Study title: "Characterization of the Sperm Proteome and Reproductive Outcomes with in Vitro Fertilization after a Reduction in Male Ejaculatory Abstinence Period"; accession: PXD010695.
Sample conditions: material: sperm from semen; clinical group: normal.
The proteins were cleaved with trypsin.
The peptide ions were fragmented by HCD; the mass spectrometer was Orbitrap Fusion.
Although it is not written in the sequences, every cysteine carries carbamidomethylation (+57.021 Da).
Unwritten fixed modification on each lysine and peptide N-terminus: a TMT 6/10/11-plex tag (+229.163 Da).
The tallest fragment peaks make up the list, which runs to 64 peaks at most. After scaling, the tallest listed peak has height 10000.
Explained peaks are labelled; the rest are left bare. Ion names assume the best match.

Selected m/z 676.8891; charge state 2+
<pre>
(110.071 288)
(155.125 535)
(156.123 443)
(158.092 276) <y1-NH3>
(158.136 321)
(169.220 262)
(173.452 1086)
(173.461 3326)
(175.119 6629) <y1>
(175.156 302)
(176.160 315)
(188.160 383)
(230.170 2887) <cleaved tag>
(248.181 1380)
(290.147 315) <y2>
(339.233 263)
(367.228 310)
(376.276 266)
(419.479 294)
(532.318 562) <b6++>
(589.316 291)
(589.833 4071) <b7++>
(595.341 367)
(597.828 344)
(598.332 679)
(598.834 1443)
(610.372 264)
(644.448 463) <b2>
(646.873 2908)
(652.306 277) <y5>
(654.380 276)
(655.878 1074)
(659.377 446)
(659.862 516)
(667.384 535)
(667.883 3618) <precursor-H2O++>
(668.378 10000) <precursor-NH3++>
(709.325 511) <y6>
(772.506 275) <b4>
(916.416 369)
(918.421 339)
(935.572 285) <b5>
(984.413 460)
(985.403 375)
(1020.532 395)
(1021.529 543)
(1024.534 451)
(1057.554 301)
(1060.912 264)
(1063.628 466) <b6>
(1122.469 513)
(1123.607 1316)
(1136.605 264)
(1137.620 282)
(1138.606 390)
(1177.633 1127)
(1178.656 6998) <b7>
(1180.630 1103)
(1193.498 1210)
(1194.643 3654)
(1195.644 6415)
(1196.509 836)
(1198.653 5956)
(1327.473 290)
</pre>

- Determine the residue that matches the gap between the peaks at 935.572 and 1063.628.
  It works out to 128.056, which fits glutamine (Q) (residue mass 128.059).

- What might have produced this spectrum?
  GKGAYQDR
Assignment confidence: 98%
Other contenders: none in contention

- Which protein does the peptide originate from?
  T-complex protein 1 subunit delta (CCT4, P50991), residues 20 to 27.